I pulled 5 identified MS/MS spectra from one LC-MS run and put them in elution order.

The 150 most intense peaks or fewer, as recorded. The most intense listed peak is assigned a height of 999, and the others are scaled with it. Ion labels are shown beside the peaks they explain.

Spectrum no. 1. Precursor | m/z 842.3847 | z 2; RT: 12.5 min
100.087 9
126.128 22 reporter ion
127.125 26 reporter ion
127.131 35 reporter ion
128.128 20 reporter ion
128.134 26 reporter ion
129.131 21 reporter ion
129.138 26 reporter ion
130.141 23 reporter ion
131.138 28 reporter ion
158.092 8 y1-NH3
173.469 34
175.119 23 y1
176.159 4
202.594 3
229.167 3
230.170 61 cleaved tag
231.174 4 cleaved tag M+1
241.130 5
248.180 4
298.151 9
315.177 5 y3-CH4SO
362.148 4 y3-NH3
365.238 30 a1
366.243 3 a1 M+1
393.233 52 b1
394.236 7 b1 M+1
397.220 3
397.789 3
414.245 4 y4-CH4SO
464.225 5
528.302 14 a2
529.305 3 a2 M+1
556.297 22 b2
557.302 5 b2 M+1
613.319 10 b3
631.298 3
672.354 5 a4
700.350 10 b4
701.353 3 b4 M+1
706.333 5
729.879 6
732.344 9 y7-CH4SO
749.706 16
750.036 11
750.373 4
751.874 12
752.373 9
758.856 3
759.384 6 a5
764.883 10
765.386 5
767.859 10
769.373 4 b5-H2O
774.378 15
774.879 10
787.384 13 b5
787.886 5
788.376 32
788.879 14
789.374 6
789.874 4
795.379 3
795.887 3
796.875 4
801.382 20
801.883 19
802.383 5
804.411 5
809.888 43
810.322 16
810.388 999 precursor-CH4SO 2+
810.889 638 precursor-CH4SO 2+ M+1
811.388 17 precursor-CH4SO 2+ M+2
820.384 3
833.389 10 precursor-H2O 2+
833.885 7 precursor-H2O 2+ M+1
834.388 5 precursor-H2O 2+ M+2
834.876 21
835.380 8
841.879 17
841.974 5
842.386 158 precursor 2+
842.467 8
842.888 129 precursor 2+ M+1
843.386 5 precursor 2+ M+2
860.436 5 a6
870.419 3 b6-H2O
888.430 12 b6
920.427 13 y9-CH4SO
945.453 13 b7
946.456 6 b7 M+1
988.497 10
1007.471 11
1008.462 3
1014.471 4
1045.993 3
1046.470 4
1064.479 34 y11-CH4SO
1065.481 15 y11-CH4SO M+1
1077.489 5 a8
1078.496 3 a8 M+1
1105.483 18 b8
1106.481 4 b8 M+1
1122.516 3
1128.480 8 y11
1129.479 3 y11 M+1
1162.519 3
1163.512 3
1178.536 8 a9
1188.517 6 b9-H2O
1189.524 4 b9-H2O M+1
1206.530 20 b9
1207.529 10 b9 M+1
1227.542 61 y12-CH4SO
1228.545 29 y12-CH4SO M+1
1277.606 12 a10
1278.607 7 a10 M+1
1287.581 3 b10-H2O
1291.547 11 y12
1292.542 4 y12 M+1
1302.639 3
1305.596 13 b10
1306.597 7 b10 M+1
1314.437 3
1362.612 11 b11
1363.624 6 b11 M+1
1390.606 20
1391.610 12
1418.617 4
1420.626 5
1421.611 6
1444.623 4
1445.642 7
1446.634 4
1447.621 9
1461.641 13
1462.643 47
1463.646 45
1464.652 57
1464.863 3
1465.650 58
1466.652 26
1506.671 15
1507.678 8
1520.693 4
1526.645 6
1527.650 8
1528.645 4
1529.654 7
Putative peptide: (+229.16)-YYGSSTGC(+57.02)TVGM(+15.99)R
Confidence: fairly confident
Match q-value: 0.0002

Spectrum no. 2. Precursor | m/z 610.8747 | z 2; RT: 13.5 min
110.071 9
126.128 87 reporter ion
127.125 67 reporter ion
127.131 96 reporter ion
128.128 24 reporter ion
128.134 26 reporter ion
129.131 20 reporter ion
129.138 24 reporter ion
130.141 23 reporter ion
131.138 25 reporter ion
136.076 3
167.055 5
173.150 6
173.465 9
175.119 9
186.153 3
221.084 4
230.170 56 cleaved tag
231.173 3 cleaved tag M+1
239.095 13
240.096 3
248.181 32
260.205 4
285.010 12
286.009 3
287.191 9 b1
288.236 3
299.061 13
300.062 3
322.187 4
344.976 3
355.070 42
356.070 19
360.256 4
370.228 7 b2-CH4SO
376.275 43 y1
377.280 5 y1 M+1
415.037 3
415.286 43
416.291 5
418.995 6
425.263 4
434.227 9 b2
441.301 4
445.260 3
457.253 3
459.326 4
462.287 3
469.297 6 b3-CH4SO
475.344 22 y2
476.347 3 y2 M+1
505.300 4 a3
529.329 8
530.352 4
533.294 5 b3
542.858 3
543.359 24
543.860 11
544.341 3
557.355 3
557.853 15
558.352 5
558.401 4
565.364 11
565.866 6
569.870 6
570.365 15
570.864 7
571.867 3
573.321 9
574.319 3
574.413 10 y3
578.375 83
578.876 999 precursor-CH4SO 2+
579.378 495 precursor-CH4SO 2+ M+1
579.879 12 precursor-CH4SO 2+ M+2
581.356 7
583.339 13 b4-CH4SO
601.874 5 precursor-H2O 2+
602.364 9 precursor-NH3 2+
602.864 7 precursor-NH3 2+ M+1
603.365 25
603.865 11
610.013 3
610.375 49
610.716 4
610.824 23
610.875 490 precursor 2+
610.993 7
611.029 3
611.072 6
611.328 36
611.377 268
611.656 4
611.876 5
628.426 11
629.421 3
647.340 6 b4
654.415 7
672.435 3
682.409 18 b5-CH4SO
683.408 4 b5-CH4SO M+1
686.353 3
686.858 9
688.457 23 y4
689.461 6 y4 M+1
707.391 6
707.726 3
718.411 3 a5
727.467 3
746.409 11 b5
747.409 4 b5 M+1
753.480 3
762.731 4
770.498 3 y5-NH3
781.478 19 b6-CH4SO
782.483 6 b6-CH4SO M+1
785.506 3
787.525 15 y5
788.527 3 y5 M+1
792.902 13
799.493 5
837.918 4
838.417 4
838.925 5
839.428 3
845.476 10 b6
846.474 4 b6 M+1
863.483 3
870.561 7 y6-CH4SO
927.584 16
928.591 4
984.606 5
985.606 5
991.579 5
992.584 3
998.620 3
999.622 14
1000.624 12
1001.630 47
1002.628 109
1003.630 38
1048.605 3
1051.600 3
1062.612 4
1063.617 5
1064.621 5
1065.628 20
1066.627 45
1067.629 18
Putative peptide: (+229.16)-GM(+15.99)VNVVK(+229.16)
Confidence: fairly confident
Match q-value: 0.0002

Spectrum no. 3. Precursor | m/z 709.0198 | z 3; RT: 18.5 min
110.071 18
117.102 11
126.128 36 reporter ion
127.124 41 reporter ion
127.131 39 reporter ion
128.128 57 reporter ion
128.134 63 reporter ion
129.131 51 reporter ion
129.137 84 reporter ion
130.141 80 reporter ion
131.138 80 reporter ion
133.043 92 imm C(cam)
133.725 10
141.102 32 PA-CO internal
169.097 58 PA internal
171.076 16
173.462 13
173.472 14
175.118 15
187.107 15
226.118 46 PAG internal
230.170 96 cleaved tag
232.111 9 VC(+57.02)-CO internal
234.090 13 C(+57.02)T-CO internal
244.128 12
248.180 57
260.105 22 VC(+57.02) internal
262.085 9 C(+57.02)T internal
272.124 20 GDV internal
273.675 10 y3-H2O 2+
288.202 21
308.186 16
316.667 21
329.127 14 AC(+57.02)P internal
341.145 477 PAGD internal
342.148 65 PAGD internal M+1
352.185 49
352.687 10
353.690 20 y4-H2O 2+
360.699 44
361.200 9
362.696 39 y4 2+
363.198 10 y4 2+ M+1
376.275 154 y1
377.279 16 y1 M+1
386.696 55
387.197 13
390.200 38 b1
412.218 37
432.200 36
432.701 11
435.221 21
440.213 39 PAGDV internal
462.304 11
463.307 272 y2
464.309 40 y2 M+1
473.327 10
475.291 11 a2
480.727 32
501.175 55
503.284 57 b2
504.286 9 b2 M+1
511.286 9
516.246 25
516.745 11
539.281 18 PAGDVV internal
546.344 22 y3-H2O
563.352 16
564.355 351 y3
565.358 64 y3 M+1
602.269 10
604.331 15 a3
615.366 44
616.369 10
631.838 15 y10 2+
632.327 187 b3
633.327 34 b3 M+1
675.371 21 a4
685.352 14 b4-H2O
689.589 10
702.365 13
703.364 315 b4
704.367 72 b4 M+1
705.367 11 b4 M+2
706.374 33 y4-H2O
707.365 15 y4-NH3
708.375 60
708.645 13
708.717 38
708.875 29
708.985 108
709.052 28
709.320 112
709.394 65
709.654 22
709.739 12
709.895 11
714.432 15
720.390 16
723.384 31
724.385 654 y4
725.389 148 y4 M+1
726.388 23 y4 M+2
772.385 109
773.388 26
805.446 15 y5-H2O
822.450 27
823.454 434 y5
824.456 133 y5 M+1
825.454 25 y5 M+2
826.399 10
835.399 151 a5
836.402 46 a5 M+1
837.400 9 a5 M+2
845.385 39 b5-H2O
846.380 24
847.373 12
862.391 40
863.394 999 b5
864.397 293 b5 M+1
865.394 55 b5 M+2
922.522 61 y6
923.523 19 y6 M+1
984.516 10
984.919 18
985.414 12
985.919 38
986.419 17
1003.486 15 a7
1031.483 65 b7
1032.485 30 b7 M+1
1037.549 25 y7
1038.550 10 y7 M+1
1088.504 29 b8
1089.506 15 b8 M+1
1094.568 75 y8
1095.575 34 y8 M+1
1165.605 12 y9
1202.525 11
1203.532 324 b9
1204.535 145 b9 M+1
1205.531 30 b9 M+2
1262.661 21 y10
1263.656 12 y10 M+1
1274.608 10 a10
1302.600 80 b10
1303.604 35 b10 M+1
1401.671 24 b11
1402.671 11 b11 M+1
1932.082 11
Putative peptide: (+229.16)-C(+57.02)IEAC(+57.02)PAGDVVC(+57.02)TSK(+229.16)
Confidence: confident
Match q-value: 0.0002

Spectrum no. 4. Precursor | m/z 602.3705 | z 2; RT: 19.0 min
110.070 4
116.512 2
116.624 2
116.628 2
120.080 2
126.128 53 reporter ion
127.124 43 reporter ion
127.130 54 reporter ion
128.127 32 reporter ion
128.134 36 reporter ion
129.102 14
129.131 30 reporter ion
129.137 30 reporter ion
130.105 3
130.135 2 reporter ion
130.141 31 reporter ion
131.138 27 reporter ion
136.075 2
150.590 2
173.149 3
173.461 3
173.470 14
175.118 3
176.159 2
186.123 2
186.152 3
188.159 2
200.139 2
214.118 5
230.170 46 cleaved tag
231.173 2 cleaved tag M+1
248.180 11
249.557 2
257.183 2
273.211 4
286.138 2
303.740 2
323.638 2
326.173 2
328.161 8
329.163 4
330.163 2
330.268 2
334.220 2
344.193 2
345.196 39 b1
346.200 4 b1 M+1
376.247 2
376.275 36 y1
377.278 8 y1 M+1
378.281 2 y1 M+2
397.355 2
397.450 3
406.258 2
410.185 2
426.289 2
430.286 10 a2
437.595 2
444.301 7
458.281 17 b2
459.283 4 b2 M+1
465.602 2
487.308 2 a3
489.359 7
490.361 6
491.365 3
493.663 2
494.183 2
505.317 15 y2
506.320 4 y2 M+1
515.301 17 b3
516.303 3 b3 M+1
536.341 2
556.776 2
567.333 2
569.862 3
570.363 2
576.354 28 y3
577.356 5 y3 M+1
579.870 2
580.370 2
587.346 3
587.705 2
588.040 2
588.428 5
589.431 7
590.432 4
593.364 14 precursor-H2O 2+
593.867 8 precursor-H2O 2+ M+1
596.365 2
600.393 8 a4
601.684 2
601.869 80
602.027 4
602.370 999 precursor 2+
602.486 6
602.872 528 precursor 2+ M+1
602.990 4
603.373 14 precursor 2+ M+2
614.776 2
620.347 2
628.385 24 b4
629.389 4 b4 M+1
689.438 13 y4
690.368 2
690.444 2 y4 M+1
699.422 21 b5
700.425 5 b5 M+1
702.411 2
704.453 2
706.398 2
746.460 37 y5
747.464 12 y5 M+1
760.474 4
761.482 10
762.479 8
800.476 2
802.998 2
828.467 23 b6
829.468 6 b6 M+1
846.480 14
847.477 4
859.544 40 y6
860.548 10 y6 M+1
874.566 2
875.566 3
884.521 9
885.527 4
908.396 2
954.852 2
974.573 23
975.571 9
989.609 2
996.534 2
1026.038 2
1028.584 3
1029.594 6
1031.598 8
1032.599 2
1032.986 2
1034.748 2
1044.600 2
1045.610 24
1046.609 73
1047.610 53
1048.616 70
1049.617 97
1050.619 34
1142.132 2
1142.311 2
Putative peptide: (+229.16)-DLGLAEK(+229.16)
Confidence: confident
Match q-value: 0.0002

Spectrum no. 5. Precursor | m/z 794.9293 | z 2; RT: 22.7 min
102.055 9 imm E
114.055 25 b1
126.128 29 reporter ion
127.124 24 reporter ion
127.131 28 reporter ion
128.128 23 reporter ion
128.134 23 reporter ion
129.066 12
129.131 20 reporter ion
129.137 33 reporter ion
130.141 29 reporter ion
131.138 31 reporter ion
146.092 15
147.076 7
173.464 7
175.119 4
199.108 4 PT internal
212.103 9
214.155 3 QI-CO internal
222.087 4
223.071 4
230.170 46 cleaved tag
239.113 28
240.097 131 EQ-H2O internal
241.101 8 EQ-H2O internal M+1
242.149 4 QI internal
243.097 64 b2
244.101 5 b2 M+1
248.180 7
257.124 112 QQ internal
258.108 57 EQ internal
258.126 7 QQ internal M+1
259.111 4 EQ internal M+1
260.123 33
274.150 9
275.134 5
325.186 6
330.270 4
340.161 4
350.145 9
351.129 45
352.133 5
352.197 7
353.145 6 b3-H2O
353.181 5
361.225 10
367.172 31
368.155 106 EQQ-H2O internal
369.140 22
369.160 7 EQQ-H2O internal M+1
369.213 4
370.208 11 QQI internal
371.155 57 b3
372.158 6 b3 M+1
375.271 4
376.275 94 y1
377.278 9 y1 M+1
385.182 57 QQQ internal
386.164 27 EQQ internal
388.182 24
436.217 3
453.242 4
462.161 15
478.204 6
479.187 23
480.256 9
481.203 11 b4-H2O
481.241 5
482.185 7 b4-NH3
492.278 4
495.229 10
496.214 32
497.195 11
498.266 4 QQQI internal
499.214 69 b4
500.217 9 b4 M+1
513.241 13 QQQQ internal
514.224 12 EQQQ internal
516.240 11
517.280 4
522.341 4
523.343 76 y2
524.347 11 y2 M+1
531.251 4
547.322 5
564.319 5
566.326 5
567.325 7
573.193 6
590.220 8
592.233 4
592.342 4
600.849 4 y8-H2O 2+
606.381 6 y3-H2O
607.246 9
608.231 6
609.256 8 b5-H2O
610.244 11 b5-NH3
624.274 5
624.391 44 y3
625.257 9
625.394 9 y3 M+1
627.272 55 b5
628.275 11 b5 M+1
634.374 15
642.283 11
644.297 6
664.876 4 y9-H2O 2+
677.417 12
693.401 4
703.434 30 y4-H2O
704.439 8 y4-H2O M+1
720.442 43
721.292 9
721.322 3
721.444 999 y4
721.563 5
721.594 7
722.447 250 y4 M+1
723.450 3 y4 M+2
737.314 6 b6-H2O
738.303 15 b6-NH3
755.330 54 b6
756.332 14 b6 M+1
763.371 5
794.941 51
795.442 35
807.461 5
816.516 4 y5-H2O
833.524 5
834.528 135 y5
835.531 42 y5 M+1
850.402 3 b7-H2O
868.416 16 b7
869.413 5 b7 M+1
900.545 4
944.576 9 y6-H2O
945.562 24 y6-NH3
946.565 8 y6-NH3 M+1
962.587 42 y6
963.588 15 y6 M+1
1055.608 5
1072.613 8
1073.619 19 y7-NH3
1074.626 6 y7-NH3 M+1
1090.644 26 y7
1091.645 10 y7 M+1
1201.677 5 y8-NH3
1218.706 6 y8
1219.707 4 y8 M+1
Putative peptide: (+42.01)-AEQQQQIPTFK(+229.16)
Confidence: confident
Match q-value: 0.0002

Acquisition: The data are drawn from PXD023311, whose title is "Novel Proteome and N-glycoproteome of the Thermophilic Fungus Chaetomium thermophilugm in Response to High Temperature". Biological source: Thermochaetoides thermophila. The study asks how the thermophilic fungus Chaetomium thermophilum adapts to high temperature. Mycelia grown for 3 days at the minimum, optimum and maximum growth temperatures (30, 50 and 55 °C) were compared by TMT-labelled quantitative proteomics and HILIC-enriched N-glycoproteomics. The sample: strain: CGMCC 3.17990; material: mycelium; medium: CCM medium; time: 3 days growth; temperature: 30, 50 and 55 °C mixed in one TMT set; fraction: 15. Digestion protease: trypsin. Fragmentation: HCD; instrument: Q Exactive Plus.